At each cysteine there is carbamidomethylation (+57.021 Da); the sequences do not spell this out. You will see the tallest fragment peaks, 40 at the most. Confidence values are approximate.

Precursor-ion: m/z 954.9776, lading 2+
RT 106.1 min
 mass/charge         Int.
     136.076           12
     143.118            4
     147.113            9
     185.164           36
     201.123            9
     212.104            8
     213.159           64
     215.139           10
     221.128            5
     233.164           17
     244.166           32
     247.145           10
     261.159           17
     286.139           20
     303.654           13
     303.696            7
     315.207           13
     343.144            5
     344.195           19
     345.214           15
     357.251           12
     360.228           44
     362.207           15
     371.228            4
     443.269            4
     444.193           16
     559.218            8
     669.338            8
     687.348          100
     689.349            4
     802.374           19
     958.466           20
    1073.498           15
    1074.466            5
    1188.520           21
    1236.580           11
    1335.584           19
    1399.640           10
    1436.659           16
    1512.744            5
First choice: LVFLTFDDGVDPNMTPK (confidence 0.99)
Modifications: none
Chemical formula: C87H133N19O27S
Matched intensity: 76%
Bonds covered: 11 of 16
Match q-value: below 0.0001
From protein: Polysaccharide deacetylase (IGS65_004880, A0AAX1K139)
Position in protein: 108-124
Observed mass: 1907.941 Da
Residues the ladder does not order: L1-V2, L4-T5, G9-V10, P12-M14
Labelled peaks: 147.113 = y1, 185.164 = a2, 212.104 = internal-PN, 213.159 = b2, 215.139 = internal-LT, 233.164 = internal-FL-CO, 244.166 = y2, 247.145 = internal-VF, 261.159 = internal-FL, 343.144 = internal-PNM, 344.195 = internal-FLT-H2O, 345.214 = y3, 360.228 = b3, 362.207 = internal-FLT, 444.193 = internal-PNMT, 669.338 = y6-H2O, 687.348 = y6, 802.374 = y7, 958.466 = y9, 1073.498 = y10, 1188.520 = y11, 1335.584 = y12

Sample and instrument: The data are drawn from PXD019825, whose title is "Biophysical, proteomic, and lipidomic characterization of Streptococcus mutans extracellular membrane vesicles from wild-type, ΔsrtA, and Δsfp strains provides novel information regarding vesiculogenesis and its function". Material from Streptococcus mutans serotype C was analysed. Experimental condition: material: cytoplasmic membrane; medium: Terleckyj defined medium; genotype: wild type. Protease for the digest: trypsin. Run on Q Exactive HF.